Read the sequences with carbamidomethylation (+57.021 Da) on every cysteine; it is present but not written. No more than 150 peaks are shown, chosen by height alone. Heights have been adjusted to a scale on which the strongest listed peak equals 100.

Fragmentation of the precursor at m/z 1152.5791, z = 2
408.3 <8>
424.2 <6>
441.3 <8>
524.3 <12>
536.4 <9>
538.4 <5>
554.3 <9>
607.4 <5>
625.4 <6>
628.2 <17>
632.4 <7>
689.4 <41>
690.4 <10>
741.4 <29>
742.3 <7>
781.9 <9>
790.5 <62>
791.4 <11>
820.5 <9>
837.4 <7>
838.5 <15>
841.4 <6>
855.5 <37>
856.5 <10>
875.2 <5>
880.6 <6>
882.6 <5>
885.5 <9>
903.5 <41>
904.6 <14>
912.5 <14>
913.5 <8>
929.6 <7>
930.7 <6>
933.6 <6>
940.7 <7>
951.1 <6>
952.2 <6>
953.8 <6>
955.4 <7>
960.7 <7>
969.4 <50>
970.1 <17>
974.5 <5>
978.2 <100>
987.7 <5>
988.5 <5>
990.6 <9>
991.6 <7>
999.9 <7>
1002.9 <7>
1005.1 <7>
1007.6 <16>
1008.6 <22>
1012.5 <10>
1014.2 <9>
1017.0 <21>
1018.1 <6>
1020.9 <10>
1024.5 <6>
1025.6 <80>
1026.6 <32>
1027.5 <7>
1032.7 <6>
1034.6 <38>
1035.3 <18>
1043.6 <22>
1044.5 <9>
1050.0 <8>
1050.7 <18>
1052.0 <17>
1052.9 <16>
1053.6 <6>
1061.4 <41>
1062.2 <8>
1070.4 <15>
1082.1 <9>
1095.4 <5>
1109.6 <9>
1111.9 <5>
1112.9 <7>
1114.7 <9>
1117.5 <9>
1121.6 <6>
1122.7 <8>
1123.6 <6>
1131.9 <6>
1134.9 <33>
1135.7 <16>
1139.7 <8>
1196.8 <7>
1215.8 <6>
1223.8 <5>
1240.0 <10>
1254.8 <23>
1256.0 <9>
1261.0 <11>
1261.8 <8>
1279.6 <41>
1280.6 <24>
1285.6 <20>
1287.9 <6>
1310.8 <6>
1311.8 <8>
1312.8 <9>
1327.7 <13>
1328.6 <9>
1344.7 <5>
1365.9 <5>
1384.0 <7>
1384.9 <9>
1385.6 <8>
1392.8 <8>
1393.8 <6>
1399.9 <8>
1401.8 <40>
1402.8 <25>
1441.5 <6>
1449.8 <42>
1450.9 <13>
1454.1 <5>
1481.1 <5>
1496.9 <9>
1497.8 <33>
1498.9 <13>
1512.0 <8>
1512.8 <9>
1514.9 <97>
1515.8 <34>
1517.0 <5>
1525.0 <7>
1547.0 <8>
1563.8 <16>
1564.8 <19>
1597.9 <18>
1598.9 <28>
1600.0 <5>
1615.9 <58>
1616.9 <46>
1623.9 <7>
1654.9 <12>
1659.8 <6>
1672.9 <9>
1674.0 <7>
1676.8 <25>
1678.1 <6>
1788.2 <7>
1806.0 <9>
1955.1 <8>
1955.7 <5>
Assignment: AVEQAELNGLNDFLTGPNAIAF
ID confidence: firm, 99%
Mods: none; Formula: C103H158N26O34; Theoretical neutral mass: 2303.1434 Da; Error: +0.1 ppm; Backbone bonds with an ion: 13 of 21; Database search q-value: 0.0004; Neutral mass: 2303.144 Da; Specificity: one end was not made by the enzyme
Fragment matches: 628.2: b6 | 632.4: y6 | 689.4: y7 | 690.4: y7 iso1 | 741.4: b7 | 742.3: b7 iso1 | 790.5: y8 | 791.4: y8 iso1 | 838.5: b8-NH3 | 855.5: b8 | 856.5: b8 iso1 | 885.5: y9-H2O | 903.5: y9 | 904.6: y9 iso1 | 912.5: b9 | 913.5: b9 iso1 | 1007.6: b10-H2O | 1008.6: b10-NH3 | 1025.6: b10 | 1026.6: b10 iso1 | 1032.7: y10-H2O | 1050.7: y10 | 1121.6: b11-H2O | 1122.7: b11-NH3 | 1123.6: b11-NH3 iso1 | 1139.7: b11 | 1279.6: y12 | 1280.6: y12 iso1 | 1392.8: y13 | 1393.8: y13 iso1 | 1401.8: b13 | 1402.8: b13 iso1 | 1449.8: y14 | 1450.9: y14 iso1 | 1496.9: b14-H2O | 1497.8: b14-NH3 | 1498.9: b14-NH3 iso1 | 1514.9: b14 | 1515.8: b14 iso1 | 1563.8: y15 | 1597.9: b15-H2O | 1598.9: b15-NH3 | 1600.0: b15-NH3 iso1 | 1615.9: b15 | 1616.9: b15 iso1 | 1654.9: b16-H2O | 1672.9: b16 | 1674.0: b16 iso1 | 1676.8: y16 | 1806.0: y17 | 1955.1: b19

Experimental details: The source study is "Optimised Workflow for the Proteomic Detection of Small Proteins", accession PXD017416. Material from Bacillus subtilis subsp. subtilis str. 168 was analysed. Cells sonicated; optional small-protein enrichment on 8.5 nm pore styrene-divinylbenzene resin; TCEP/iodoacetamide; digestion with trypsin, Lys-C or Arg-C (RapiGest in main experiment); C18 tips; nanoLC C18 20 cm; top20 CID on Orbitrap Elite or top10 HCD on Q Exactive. Conditions of this sample: strain: 168 trp+; material: cells (intracellular proteins); extract: Lys-C digest; method: LTQ Orbitrap Elite, CID. Digestion protease: trypsin. Fragmentation technique: CID. The fragment scans are low resolution (about ±0.5 m/z).